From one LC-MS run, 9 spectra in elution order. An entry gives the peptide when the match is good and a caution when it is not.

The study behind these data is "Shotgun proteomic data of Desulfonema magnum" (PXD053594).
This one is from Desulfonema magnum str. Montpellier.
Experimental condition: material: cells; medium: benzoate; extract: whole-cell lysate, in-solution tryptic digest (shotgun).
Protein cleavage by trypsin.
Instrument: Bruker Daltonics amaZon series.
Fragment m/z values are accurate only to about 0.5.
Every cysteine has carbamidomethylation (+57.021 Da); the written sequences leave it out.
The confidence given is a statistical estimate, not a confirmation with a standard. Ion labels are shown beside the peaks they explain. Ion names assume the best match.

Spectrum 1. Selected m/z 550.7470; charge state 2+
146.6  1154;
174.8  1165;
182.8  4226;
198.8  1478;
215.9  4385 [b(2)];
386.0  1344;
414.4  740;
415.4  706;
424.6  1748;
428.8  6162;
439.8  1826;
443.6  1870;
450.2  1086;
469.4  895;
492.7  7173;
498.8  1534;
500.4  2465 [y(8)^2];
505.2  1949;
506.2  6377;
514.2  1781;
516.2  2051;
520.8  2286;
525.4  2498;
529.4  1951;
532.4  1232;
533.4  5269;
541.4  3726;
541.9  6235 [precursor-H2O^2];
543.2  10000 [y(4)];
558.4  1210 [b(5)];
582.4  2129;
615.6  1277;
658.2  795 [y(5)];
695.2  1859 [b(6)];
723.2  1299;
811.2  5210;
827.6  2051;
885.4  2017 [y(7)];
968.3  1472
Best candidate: TNNIDHCAR [90%]
Explained intensity: 28%
Residues the ladder does not order: N3-I4, C7-R9

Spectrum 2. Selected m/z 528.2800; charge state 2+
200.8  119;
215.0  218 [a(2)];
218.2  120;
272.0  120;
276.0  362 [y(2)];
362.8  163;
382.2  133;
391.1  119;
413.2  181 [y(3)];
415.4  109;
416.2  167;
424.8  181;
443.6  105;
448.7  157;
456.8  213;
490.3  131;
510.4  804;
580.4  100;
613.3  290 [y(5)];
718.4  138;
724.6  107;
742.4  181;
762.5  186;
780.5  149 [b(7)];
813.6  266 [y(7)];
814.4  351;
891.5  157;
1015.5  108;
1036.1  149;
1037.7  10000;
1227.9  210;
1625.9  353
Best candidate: EIAESLHEK [90%]
Explained intensity: 9%
Residues the ladder does not order: E1-I2, A3-E4, S5-L6, E8-K9

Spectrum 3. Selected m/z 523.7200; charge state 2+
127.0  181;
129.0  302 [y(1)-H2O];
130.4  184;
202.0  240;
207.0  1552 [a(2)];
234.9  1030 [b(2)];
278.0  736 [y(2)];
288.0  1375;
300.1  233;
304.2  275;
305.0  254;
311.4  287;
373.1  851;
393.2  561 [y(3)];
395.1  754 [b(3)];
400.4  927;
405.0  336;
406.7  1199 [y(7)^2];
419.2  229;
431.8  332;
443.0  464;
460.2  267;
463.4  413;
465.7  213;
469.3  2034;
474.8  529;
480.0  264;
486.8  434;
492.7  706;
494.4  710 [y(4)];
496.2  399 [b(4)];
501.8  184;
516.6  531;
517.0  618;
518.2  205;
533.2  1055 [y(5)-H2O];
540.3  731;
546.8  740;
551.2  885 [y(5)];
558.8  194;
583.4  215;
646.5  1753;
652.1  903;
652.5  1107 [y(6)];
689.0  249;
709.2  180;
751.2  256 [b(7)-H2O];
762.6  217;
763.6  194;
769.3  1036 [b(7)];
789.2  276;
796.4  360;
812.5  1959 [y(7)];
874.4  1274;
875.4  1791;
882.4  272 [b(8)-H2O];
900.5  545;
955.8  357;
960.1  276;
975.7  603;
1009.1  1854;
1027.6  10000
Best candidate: SFCTGTDMK [99%]
Explained intensity: 28%
Residues the ladder does not order: S1-F2, M8-K9

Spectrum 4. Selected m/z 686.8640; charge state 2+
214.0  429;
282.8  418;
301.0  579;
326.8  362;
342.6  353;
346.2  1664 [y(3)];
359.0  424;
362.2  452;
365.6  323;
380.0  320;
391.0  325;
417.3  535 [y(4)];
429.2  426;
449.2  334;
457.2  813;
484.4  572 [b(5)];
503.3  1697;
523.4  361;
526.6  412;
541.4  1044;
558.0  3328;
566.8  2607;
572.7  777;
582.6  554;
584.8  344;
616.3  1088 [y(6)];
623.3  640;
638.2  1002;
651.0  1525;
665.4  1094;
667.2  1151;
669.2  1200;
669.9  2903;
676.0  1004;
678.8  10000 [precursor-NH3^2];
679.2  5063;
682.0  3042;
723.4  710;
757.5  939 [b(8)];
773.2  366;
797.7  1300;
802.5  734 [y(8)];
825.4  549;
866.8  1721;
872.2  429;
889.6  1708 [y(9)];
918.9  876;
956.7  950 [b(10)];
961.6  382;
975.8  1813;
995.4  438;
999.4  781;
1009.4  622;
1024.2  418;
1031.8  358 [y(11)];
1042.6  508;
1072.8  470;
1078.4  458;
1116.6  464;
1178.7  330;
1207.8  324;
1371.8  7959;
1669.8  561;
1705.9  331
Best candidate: EVLAASDAQAAAQK [75%]

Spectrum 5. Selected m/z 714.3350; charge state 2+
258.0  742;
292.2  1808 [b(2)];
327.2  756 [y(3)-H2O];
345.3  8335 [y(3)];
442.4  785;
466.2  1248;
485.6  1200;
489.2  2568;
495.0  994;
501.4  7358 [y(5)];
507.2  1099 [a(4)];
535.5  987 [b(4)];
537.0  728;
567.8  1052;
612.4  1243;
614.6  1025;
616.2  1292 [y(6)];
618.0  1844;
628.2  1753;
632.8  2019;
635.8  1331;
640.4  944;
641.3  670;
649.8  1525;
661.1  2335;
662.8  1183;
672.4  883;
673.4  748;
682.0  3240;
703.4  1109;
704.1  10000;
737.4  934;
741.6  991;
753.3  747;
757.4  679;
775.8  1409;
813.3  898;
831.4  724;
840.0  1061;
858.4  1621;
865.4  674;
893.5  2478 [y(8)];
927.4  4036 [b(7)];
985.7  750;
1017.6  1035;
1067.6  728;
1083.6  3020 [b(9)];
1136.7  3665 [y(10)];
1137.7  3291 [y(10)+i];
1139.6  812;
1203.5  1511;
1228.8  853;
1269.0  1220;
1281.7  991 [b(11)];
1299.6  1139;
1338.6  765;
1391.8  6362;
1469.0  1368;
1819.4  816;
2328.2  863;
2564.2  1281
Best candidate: YKGWNYDGVPTK [99%]
Explained intensity: 36%
Residues the ladder does not order: Y1-K2, G3-W4, N5-Y6, G8-V9, P10-T11

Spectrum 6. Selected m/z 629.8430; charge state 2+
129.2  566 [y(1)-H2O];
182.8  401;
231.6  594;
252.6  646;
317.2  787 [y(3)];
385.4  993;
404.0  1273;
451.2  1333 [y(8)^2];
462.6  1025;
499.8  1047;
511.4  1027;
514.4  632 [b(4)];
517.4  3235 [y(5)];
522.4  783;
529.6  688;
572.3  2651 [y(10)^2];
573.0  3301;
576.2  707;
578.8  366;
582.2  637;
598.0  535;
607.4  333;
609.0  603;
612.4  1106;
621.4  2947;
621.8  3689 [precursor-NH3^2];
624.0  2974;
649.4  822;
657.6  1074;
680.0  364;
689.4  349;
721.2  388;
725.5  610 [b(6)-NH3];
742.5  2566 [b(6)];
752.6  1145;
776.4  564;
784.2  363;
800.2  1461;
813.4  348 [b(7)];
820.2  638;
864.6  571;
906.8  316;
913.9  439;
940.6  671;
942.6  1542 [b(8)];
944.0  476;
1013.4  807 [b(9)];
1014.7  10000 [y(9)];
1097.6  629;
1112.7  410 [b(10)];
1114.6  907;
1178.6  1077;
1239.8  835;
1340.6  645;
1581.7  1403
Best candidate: DEIRIDAEAVK [99%]
Explained intensity: 44%
Residues the ladder does not order: I5-D6

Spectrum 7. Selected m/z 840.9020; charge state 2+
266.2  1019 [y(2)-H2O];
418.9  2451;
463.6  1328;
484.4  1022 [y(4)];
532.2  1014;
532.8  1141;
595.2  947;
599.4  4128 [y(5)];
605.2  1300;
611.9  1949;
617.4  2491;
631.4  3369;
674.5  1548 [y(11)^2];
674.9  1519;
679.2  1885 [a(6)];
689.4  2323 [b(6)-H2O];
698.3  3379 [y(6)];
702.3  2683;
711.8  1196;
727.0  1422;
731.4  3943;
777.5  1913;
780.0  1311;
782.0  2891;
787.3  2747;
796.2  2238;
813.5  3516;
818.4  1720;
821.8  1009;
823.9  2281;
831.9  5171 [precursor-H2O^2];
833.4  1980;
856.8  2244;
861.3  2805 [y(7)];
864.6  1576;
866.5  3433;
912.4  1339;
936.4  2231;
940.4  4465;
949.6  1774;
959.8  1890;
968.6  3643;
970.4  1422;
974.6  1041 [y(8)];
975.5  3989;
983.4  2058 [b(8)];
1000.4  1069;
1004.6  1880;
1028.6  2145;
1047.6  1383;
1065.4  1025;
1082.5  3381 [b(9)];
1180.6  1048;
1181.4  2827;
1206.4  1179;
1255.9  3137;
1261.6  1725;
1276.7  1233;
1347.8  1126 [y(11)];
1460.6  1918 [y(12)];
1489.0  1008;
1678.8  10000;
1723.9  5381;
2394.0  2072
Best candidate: GYIDEEIYVDSLHK [95%]
Explained intensity: 22%
Residues the ladder does not order: G1-Y2, D4-E6, S11-K14

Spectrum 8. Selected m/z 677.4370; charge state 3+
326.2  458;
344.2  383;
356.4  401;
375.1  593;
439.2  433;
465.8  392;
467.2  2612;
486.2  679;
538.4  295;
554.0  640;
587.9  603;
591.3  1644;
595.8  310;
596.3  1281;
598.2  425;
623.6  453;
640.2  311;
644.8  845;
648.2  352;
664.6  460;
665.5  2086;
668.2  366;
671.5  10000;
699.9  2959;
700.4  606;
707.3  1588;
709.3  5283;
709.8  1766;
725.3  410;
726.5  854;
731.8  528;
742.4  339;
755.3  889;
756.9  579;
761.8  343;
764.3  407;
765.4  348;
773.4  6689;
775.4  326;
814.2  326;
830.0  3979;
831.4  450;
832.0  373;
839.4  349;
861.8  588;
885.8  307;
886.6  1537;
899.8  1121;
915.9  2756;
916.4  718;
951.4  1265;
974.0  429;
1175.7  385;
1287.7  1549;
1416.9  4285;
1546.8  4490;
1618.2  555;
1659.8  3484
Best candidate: no peptide assigned

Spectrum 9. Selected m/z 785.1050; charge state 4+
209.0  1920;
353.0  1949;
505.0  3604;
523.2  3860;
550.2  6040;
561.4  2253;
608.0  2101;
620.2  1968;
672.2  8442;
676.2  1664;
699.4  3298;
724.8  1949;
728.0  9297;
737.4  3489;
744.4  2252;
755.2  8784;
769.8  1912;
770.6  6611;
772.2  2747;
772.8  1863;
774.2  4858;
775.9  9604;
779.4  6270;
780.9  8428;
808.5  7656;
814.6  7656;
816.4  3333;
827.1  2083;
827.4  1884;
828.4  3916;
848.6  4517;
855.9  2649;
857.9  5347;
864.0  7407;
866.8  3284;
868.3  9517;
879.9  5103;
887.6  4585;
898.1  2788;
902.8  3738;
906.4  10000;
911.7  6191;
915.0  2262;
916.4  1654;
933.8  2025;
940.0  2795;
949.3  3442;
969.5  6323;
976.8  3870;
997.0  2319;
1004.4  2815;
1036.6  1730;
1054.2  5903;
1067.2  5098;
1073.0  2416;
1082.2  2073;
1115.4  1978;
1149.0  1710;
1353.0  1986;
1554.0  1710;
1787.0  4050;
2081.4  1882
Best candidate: no peptide assigned